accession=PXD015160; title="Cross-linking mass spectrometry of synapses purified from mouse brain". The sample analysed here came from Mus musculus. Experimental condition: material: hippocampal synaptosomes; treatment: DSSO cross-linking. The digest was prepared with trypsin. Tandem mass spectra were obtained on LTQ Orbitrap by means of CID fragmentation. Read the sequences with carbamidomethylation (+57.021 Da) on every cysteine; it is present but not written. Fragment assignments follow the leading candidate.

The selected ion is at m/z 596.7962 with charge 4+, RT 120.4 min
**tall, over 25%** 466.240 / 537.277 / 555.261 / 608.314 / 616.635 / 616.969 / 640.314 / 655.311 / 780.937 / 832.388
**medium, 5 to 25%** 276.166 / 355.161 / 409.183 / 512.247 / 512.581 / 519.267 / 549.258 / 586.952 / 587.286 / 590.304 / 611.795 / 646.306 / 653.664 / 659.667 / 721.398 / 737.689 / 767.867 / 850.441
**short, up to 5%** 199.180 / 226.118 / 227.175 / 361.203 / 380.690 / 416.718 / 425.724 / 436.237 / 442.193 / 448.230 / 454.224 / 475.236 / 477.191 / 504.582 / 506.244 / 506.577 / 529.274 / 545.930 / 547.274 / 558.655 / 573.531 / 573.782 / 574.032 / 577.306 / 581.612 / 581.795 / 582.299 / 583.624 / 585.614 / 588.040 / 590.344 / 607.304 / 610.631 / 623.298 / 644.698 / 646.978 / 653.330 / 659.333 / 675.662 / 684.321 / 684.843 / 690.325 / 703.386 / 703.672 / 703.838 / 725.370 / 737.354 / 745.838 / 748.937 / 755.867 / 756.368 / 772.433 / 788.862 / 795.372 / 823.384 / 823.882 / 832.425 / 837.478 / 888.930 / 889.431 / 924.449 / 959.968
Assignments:
276.17 y(2)
466.24 y(3)
537.28 y(4)
608.31 y(5)
721.40 y(6)
361.20 y(6)²⁺
850.44 y(7)
425.72 y(7)²⁺
581.80 y(10)²⁺
659.33 y(17)³⁺
409.18 b(4)
380.69 b(7)²⁺
454.22 b(8)²⁺
547.27 b(10)²⁺
611.80 b(11)²⁺
655.31 b(12)²⁺
703.84 b(13)²⁺
767.87 b(14)²⁺
512.25 b(14)³⁺
832.39 b(15)²⁺
555.26 b(15)³⁺
888.93 b(16)²⁺
924.45 b(17)²⁺
616.64 b(17)³⁺
959.97 b(18)²⁺
640.31 b(18)³⁺
703.67 b(19)³⁺
737.35 b(20)³⁺
448.23 y(3)-H2O
519.27 y(4)-H2O
590.30 y(5)-H2O
703.39 y(6)-H2O
832.43 y(7)-H2O
416.72 y(7)-H2O²⁺
529.27 y(9)-H2O²⁺
889.43 b(8)-H2O
823.38 b(15)-H2O²⁺
823.88 b(15)-NH3²⁺
226.12 int PQ
355.16 int PQE
442.19 int ESPQ
512.58 b(14)³⁺ isotope
616.97 b(17)³⁺ isotope
659.67 y(17)³⁺ isotope
737.69 b(20)³⁺ isotope
Peptide matches:
1) HGVDTHLFSVESPQELAAW(+3.99)TR 90%
PTMs: oxidation to kynurenine on W19
Molecular formula: C105H158N30O34
Monoisotopic mass: 2383.1557 Da
Mass error: +0.0 ppm
Protein match: Alpha-1-syntrophin (Snta1, Q61234)
Protein positions: 372-392
Protein's organism: Mus musculus